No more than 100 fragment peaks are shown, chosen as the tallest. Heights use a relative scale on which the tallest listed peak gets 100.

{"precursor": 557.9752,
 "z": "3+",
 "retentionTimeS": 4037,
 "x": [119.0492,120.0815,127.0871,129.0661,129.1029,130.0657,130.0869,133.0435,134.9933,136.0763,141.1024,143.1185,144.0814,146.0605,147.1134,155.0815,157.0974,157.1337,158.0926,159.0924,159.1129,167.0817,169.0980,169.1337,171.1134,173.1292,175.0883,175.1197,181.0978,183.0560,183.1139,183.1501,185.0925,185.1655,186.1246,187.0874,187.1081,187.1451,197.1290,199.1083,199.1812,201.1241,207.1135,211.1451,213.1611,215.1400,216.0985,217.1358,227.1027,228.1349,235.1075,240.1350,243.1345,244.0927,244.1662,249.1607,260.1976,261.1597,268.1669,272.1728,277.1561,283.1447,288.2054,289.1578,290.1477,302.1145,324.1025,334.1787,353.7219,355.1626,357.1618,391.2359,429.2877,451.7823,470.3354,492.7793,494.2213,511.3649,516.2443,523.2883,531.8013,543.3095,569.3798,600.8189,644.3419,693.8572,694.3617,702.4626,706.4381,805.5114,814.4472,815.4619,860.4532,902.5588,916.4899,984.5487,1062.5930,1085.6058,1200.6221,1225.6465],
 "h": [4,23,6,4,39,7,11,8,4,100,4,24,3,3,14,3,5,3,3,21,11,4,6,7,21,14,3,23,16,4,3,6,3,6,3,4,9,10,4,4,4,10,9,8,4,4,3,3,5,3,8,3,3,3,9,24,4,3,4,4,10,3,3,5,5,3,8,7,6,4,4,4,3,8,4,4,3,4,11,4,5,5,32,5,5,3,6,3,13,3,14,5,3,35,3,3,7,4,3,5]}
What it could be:
#1 VAYLYC[Carbamidomethyl]PVHPAILR [0.99]
PTMs: carbamidomethylation on C6 | Theoretical neutral mass: 1670.8967 Da | Precursor error: +4.2 ppm | Intensity explained: 38% | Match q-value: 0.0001 | Precursor neutral mass: 1670.904 Da | Stretches of unproven order: V1-A2, P10-I12
Marked peaks: y1 175.1197, y2 288.2054, y5 569.3798, y6 706.4381, y6^2+ 353.7219, y7 805.5114, y8 902.5588, y8^2+ 451.7823, y9 1062.5930, y9^2+ 531.8013, y10 1225.6465, b2 171.1134, b3 334.1787, y1-NH3 158.0926, y9-NH3^2+ 523.2883, a2 143.1185, int C[Carbamidomethyl]PV 357.1618, int C[Carbamidomethyl]PVH 494.2213, imm. C(cam) 133.0435, imm. Y 136.0763

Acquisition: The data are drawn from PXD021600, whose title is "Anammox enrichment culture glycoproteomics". The study covers Candidatus Kuenenia stuttgartensis and Candidatus Brocadia sapporoensis. Digestion: trypsin. Which instrument and fragmentation? Q Exactive and HCD.